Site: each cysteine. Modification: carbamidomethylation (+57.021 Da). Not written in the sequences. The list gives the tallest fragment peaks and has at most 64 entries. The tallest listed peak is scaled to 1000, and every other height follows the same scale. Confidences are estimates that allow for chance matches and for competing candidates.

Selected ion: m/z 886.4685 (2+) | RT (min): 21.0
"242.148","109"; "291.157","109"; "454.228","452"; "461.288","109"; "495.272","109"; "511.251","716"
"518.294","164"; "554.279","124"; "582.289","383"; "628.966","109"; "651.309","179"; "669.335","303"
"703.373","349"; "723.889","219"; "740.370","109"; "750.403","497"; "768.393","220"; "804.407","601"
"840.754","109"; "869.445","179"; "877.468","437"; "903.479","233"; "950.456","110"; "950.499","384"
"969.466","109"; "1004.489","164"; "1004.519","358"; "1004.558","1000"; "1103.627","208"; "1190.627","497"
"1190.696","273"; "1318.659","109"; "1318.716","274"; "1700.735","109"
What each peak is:
  518.294 y5+
  703.373 y7+ +GQ
  804.407 y8+ +T
  903.479 y9+ +V
  1004.519 y10+ +T
  1103.627 y11+ +V
  1190.627 y12+ +S
  1318.716 y14+ +GA
  723.889 y15++ +Q
  454.228 b4+
  511.251 b5+ +G
  582.289 b6+ +A
  768.393 b8+ +SV
  869.445 b9+ +T
  651.309 b7-H2O+
  950.499 b10-H2O+
  877.468 p-H2O++
  242.148 int. LQ
Potential peptides:
- [-17.0265]-QTLQGASVTVTGQGNSLK, 0.99
Molecular formula: C74H126N22O28; Calculated monoisotopic mass: 1770.9112 Da; Precursor mass error: +6.3 ppm; Share of listed intensity explained: 63%; Cleavages seen: 10 of 17; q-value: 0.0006

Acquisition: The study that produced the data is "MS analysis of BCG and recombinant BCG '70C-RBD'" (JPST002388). The study checks expression of a recombinant fusion protein (MPB70 C-terminal region with the SARS-CoV-2 spike receptor-binding domain) in Mycobacterium bovis BCG. Culture filtrate and cell lysate of parental BCG and recombinant BCG 70C-RBD were separated by SDS-PAGE, and bands near 40 and 60 kDa were analysed by LC-MS/MS. Recorded for this sample: organism: Mycobacterium bovis BCG; medium: Sauton medium; extract: SDS-PAGE gel band, in-gel trypsin digest. Proteins were proteolysed with trypsin. Instrument of acquisition: TripleTOF 5600.